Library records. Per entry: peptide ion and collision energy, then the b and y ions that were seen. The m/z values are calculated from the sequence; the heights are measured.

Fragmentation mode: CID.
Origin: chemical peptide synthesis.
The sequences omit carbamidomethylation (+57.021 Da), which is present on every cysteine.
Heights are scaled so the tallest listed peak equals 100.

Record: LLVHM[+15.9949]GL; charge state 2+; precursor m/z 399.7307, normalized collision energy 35
132.102 1 y1
227.175 34 b2
326.244 2 b3
334.183 2 b6^2
336.159 4 y3
343.189 3 y6^2
463.303 2 b4
473.218 8 y4
572.286 100 y5
610.338 2 b5
667.360 4 b6
685.370 10 y6

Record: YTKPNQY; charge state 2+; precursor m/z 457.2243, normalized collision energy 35
182.081 46 y1
265.118 45 b2
310.140 7 y2
366.687 39 b6^2
375.693 8 y6^2
393.213 17 b3
521.235 48 y4
604.309 16 b5
649.330 100 y5
732.367 69 b6
750.378 3 y6

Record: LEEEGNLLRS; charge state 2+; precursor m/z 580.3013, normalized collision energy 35
243.134 38 b2
262.151 30 y2
372.177 11 b3
375.235 32 y3
394.717 1 y7^2
459.238 8 y8^2
488.319 15 y4
501.219 17 b4
523.759 4 y9^2
527.780 100 b9^2
558.241 10 b5
602.362 9 y5
659.383 39 y6
672.284 4 b6
785.368 7 b7
788.426 28 y7
898.452 10 b8
917.469 74 y8
1046.511 4 y9

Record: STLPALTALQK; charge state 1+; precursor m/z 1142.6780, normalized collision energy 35
388.255 6 y3
399.224 3 b4
459.293 20 y4
470.261 2 b5
560.340 27 y5
583.345 5 b6
673.424 20 y6
684.393 4 b7
744.461 3 y7
755.430 13 b8
841.514 100 y8
868.514 11 b9
954.598 21 y9
996.572 10 b10
1055.646 2 y10